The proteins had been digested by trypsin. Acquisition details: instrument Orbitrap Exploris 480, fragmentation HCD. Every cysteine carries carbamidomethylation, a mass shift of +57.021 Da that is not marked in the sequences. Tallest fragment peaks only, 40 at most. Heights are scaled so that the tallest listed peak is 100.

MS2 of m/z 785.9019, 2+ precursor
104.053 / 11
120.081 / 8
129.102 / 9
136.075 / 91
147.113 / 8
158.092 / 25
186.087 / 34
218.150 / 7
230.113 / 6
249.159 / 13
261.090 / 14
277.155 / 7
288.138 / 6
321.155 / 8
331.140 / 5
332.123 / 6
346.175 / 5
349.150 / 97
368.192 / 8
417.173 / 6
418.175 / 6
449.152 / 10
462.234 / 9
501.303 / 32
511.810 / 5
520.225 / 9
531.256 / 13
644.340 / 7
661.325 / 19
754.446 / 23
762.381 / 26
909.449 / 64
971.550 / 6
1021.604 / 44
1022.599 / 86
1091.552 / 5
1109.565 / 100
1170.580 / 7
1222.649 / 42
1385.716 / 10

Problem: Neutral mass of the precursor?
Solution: The value is 1569.789 Da, the product of (m/z − 1.00728) and 2.

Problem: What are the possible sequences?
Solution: NAYISIFTCPSVAK
Certainty: very high, 99%

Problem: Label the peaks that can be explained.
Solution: 120.08 is Imm-F | 129.10 is y1-H2O | 136.08 is Imm-Y | 147.11 is y1 | 158.09 is a2 | 186.09 is b2 | 218.15 is y2 | 249.16 is int YI-CO | 277.16 is int YI | 321.16 is a3 | 331.14 is b3-H2O | 332.12 is b3-NH3 | 349.15 is b3 | 462.23 is b4 | 501.30 is y5 | 531.26 is b5-H2O | 644.34 is b6-H2O | 762.38 is y7 | 909.45 is y8 | 1091.55 is y10-H2O | 1109.57 is y10 | 1222.65 is y11 | 1385.72 is y12

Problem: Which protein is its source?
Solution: Coenzyme A transferase (BT_3193, Q8A2W2, Bacteroides thetaiotaomicron), residues 385 to 398 (other genes whose proteins hold it: 17).

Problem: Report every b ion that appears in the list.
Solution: b2, b3 and b4.

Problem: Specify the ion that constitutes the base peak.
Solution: m/z 1109.565 corresponds to y10, i.e. the last 10 residues (SIFTCPSVAK), charge 1+.